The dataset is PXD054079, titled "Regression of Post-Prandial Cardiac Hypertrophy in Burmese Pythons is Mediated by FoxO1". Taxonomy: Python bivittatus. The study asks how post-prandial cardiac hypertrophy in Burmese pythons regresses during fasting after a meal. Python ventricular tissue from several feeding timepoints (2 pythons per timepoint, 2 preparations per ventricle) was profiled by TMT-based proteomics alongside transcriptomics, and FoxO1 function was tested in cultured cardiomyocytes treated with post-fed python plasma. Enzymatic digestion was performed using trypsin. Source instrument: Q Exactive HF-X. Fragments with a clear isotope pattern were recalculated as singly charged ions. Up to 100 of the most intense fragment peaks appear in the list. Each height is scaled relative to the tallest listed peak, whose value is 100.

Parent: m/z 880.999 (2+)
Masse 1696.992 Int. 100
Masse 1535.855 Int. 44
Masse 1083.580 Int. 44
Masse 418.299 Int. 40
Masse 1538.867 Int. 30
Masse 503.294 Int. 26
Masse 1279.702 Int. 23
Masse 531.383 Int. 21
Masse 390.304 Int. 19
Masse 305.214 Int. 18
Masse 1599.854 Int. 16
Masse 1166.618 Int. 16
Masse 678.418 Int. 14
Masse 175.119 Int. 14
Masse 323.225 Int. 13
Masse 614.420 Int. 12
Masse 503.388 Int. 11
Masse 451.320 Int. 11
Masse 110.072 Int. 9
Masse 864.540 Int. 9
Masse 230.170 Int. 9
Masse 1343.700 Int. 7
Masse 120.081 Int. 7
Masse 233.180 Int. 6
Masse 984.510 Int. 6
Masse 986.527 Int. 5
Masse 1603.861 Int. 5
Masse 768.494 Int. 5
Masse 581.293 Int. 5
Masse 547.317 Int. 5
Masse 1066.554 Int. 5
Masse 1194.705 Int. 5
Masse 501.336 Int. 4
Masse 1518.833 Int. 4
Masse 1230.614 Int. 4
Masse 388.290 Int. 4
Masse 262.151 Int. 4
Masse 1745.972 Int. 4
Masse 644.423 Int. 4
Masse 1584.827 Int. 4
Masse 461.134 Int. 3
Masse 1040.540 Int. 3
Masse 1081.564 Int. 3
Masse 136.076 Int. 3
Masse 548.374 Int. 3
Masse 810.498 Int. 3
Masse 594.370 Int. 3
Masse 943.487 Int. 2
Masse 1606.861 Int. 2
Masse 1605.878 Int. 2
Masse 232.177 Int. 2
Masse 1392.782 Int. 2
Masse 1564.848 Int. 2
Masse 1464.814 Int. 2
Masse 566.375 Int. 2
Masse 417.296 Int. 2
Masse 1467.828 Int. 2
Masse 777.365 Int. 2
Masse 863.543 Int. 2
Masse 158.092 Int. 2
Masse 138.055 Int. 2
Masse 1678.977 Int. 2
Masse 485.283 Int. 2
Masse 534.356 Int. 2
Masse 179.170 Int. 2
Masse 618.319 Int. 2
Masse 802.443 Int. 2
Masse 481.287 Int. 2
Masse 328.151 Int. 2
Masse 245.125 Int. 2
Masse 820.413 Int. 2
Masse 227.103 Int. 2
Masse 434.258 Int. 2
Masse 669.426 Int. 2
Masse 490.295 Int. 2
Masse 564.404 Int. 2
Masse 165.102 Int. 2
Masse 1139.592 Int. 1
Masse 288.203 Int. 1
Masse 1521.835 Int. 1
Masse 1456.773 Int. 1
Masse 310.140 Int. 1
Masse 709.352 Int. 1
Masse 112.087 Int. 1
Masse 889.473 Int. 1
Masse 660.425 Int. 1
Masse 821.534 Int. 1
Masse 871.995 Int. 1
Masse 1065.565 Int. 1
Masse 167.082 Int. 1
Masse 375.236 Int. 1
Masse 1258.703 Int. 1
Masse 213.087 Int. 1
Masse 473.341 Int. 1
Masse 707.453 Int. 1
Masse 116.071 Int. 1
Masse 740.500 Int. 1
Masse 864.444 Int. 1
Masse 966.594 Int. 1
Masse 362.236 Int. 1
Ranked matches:
1. (tmtpro)-IIM(ox)PPSALDQLSR [almost certain, 99%]
Modified residues: a TMTpro tag on the N-terminus and oxidation on M3
Elemental formula: C71[13C]7H134N18[15N]2O23S
Theoretical neutral mass: 1759.9827 Da
Explained intensity: 44%
Source protein: Ubiquitin recognition factor in ER-associated degradation protein 1 (UFD1, A0A9F2KU15)
Location: 46-58
Order not shown by the fragments: A7-L8
Assignments: 1083.58 [y10], 418.30 [b1], 503.29 [y4], 1279.70 [y12-CH4SO], 531.38 [b2], 390.30 [a1], 305.21 [whole tag], 1166.62 [y11-CH4SO], 678.42 [b3], 175.12 [y1], 614.42 [b3-CH4SO], 503.39 [a2], 1343.70 [y12], 986.53 [y9], 581.29 [int PPSALD], 1066.55 [y10-NH3], 1194.71 [b9-CH4SO], 1230.61 [y11], 262.15 [y2], 158.09 [y1-NH3], 485.28 [y4-H2O], 618.32 [y5], 802.44 [y7], 245.13 [y2-NH3], 112.09 [imm(R-NH3)], 889.47 [y8], 872.00 [precursor-H2O²⁺], 1065.57 [y10-H2O], 375.24 [y3], 1258.70 [b9], 966.59 [b7-CH4SO]